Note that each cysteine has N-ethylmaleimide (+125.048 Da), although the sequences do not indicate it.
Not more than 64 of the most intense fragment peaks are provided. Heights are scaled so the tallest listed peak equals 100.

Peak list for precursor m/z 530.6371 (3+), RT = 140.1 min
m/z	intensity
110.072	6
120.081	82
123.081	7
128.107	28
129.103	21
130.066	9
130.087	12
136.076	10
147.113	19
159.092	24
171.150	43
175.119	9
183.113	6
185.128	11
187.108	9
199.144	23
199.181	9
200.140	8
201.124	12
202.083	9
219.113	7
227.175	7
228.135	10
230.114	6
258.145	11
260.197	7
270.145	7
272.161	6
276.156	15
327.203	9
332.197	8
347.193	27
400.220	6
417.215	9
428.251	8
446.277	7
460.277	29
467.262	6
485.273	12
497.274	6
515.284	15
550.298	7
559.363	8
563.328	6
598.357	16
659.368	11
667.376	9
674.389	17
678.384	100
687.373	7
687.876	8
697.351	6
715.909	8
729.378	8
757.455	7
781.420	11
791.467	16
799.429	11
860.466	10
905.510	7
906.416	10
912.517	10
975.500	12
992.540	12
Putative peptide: VVQTGLSNLFALAEK, probability 99%
Monoisotopic mass: 1588.8825 Da
Cleavages seen: 12 of 14
From protein: Importin subunit alpha (Pen, P52295)
Fragment assignments: 678.384 y6, 120.081 imm(F), 171.150 a2, 460.277 y4, 347.193 y3, 199.144 b2, 129.103 y1-H2O, 147.113 y1, 791.467 y7, 598.357 b6, 276.156 y2, 485.273 b5, 130.087 y1-NH3, 992.540 y9, 201.124 internal-LS, 185.128 internal-AL, 799.429 b8, 258.145 y2-H2O, 781.420 b8-H2O, 912.517 b9, 228.135 internal-VQ, 202.083 internal-SN, 327.203 b3, 667.376 b7-H2O, 332.197 internal-LFA, 687.876 y13-H2O 2+ isotope, 428.251 b4, 200.140 internal-VQ-CO, 219.113 internal-FA, 687.373 y13-H2O 2+, 905.510 y8, 467.262 b5-H2O, 400.220 internal-QTGL, 183.113 internal-LS-H2O, 230.114 internal-QT, 272.161 internal-TGL
Likely also present: DKLSAVDWDLWLK, 3+, precursor 530.29. Ions: 260.197 y2, 446.277 y3, 515.284 b5, 559.363 y4, 674.389 y5, 729.378 b7, 860.466 y6, 975.500 y7

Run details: Sample source (organism): Drosophila melanogaster. Sample details: strain: S2R+; material: cells; silac mix: Hakai knockdown (heavy) vs lacZ control knockdown (light), forward. Digestion protease: trypsin. Tandem mass spectra were obtained on Q Exactive Plus by means of HCD fragmentation.